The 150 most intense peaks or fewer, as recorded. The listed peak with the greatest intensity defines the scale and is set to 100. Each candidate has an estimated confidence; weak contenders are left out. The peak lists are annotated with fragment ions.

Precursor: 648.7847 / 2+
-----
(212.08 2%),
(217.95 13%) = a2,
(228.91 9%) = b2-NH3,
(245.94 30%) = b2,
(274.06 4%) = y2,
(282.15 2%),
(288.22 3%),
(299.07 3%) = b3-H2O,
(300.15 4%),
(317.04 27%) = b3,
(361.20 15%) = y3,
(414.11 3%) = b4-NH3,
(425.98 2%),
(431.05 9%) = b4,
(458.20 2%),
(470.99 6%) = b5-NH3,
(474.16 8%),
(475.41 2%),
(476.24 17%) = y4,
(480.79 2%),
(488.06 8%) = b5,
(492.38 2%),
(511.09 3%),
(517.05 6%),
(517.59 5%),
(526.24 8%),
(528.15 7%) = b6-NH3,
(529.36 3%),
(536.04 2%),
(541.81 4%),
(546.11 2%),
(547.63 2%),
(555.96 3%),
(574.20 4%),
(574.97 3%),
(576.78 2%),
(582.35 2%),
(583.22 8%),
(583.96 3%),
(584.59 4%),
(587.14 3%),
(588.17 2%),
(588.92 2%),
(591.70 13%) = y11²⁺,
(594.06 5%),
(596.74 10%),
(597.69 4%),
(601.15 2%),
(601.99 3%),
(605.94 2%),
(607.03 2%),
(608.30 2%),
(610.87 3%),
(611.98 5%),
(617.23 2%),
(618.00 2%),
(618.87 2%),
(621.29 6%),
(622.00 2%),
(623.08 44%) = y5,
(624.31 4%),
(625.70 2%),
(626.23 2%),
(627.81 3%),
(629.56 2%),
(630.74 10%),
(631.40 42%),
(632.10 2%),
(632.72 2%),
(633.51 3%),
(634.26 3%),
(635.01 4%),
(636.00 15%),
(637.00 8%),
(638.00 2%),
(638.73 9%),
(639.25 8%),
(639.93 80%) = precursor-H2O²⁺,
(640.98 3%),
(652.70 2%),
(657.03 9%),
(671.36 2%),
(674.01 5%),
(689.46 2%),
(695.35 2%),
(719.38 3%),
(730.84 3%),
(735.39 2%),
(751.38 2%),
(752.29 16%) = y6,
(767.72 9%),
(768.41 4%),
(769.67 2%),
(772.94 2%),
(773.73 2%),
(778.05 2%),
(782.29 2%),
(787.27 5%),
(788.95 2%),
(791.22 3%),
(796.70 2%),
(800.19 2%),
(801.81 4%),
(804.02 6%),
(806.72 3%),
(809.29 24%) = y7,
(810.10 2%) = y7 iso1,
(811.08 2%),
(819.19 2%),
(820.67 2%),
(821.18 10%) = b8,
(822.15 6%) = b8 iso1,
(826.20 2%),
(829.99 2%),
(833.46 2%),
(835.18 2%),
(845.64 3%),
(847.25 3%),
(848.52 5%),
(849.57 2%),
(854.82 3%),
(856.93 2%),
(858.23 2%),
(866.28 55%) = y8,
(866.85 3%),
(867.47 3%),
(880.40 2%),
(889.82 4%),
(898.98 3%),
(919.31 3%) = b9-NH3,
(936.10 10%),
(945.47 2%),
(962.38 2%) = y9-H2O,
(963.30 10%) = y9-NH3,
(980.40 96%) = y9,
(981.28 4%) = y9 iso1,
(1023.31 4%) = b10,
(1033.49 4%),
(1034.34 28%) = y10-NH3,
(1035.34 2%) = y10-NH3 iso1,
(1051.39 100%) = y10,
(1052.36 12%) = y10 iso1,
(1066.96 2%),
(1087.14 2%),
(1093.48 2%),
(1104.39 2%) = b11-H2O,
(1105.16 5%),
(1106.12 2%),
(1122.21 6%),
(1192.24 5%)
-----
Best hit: NMANGGEFDSVR (99%)
Chemical formula: C52H81N17O20S | Calculated mass: 1295.5564 Da | Mass error: -1.2 ppm | Matched intensity: 60% | Backbone bonds with an ion: 10 of 11 | Protein: Large ribosomal subunit protein eL19 (rpl19e, Q9HPB6) | Residues: 125-136 | Organism: Halobacterium salinarum | Measured neutral mass: 1295.555 Da | Peptide ends: one end was not made by the enzyme | Order taken from the database: V11-R12

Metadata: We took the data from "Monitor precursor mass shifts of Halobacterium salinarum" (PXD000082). Species in the dataset: Halobacterium salinarum and Homo sapiens. Recorded for this sample: strain: NRC-1; material: gas vesicle-depleted cell lysate; medium: complex Halobacterium medium with trace metals (CM+). Digest: trypsin. Peptides were fragmented with CID and the spectra were recorded on LTQ Orbitrap. Fragment m/z values are accurate only to about 0.5.